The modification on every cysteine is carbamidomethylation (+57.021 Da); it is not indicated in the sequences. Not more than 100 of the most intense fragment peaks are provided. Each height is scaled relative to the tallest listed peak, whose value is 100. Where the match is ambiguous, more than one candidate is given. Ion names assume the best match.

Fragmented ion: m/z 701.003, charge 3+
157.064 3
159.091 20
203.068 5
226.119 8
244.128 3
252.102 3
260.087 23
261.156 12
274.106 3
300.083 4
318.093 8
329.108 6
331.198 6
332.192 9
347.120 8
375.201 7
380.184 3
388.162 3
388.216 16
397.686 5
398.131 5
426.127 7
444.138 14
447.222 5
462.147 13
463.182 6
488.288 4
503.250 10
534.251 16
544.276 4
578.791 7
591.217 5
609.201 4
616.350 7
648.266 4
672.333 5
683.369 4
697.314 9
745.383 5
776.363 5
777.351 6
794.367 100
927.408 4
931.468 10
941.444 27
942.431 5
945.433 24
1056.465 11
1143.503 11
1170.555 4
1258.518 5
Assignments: 261.156: y2 +NK, 375.201: y3 +N, 488.288: y4 +L, 616.350: y5 +Q, 745.383: y6 +E, 931.468: y7 +W, 578.791: y9++ +PQ, 544.276: b6, 672.333: b7 +Q, 380.184: b8++ +S, 945.433: b10 +AD, 1170.555: b12 +PQ, 244.128: y2-NH3, 226.119: b3-NH3, 927.408: b10-H2O, 274.106: internal-SAD, 159.091: imm(W)
Interpretation: KGGETAQSADPQWEQLNNK
How sure: 0.99
Modifications: none | Molecular formula: C88H137N27O33 | Calculated monoisotopic mass: 2099.9872 Da | Explained intensity: 26% | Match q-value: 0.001 | Order taken from the database: K1-A6, A9-D10, P11-Q12, N18-K19

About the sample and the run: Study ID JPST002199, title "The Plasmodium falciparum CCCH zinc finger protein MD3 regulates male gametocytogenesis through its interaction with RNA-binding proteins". Recorded for this sample: organism: Plasmodium falciparum. The peptides come from proteins digested with trypsin. Fragmentation type: HCD.